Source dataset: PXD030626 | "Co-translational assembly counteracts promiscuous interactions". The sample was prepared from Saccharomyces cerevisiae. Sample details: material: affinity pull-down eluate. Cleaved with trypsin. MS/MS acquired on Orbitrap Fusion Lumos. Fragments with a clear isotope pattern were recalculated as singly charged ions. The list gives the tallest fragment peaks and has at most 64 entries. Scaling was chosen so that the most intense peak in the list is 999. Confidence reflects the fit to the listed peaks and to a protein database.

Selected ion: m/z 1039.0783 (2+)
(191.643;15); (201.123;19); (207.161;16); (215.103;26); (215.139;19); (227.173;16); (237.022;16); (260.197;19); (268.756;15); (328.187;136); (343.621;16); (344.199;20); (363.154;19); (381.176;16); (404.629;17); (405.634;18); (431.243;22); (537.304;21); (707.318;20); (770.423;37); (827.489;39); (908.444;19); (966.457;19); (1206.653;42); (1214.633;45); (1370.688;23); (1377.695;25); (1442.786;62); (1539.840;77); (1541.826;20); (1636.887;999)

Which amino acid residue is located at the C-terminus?
K (lysine).

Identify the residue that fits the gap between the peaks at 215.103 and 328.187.
Between the peaks lies a gap of 113.084, matching leucine or isoleucine (L/I), for which the residue mass is 113.084.

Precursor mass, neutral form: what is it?
Result 2076.142 Da; calc: (m/z − 1.00728) × 2.

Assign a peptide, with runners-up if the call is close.
VDLIPPHVLEQWLNYLK, probability 0.99

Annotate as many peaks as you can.
b2: 215.10
y2: 260.20
b3: 328.19
int. PPHV: 431.24
y4: 537.30
y12²⁺: 770.42
y9: 1206.65
y11: 1442.79
y12: 1539.84
y13: 1636.89

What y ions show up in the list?
y2, y4, y9, y11, y12 and y13.

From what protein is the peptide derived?
Nuclear GTP-binding protein NUG1 (NUG1, P40010), residues 215 to 231.

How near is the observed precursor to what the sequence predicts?
Against the calculated m/z of 1039.0777, the error is +0.6 ppm.